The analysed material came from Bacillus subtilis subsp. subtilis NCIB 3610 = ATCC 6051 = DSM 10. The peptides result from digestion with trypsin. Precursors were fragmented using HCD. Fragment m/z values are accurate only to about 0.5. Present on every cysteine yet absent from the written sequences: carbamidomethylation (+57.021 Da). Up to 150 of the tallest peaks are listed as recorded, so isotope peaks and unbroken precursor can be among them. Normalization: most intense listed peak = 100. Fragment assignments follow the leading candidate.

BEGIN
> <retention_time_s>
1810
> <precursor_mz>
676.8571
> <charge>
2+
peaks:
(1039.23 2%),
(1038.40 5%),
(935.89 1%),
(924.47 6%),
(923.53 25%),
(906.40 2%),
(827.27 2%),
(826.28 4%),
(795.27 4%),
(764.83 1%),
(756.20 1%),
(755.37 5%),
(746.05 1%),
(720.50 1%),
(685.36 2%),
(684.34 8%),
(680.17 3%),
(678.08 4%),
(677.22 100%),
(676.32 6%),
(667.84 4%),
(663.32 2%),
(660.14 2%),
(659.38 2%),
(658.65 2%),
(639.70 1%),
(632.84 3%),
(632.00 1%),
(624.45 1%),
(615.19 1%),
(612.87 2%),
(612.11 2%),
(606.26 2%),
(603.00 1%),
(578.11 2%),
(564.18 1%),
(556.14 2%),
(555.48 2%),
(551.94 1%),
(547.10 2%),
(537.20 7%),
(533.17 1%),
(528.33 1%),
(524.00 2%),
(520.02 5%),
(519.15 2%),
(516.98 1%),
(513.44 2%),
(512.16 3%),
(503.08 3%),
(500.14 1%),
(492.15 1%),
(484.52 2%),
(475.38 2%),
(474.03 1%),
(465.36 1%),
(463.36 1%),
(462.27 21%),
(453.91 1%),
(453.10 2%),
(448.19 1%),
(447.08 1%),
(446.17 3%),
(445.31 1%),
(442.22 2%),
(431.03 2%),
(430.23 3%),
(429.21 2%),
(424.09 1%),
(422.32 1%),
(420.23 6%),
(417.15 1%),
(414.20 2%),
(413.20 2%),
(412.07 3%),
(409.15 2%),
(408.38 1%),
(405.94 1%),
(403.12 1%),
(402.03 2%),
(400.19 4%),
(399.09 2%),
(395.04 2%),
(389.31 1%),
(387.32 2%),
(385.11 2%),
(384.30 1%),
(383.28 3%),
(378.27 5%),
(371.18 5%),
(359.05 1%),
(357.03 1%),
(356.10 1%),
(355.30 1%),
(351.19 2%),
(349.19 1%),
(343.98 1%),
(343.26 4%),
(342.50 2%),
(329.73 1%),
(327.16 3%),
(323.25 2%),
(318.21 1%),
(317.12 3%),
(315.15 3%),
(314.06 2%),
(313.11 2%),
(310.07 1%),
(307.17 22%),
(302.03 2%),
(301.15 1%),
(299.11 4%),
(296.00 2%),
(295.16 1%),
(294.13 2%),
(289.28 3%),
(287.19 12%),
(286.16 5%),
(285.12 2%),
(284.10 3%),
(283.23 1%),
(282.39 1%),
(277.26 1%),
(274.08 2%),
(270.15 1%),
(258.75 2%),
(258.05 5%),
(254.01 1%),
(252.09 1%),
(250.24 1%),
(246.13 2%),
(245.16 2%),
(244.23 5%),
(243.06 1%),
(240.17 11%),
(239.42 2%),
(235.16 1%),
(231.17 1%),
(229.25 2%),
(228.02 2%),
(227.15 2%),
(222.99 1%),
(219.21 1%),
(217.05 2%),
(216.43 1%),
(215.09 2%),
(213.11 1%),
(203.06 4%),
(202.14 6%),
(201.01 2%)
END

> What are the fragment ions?
244.23 y2, 400.19 y3, 537.20 y4, 684.34 y5, 755.37 y6, 378.27 y6^2, 826.28 y7, 923.53 y8, 462.27 y8^2, 1038.40 y9, 202.14 b3, 315.15 b4, 430.23 b5, 383.28 y3-17, 906.40 y8-17, 412.07 b5-18, 287.19 a4, 667.84 precursor-18^2, 685.36 y5 M+1, 756.20 y6 M+1, 827.27 y7 M+1, 924.47 y8 M+1, 1039.23 y9 M+1

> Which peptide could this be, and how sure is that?
SGGIDPAAFHRPK, secure

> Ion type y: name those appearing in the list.
y2, y3, y4, y5, y6, y7, y8 and y9.